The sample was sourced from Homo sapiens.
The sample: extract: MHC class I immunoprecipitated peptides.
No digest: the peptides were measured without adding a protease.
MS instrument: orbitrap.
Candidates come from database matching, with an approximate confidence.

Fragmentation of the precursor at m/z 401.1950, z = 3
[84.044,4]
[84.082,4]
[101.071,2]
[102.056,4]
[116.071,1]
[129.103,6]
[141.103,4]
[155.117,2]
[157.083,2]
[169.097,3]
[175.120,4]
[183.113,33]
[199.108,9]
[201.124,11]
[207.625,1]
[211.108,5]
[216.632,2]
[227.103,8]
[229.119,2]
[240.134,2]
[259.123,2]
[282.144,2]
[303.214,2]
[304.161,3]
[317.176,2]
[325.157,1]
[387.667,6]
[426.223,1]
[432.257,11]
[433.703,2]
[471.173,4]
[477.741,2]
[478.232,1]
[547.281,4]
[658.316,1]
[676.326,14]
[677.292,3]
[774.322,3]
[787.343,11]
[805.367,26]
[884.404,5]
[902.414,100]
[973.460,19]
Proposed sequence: EVAPEEDERK 99%
PTMs: none
Theoretical neutral mass: 1200.5622 Da
Mass error: +0.8 ppm
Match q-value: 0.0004
Source protein: Cyclic AMP-dependent transcription factor ATF-3 (ATF3, P18847)
Position in protein: 80-89
Species: Homo sapiens
Fragment matches: {"902.414": "y7+", "805.367": "y6+", "973.460": "y8+", "676.326": "y5+", "432.257": "y3+", "201.124": "a2+", "199.108": "int PE-CO", "227.103": "int PE", "129.103": "y1-H2O+", "884.404": "y7-H2O+", "211.108": "b2-H2O+", "84.044": "imm(E-H2O)", "141.103": "int AP-CO", "84.082": "imm(K-NH3)", "102.056": "a1+", "471.173": "int PEED", "547.281": "y4+", "169.097": "int AP", "303.214": "y2+", "216.632": "y3++", "282.144": "b3-H2O+", "229.119": "b2+", "325.157": "y8+++", "207.625": "y3-H2O++", "478.232": "y8-H2O++", "658.316": "y5-H2O+"}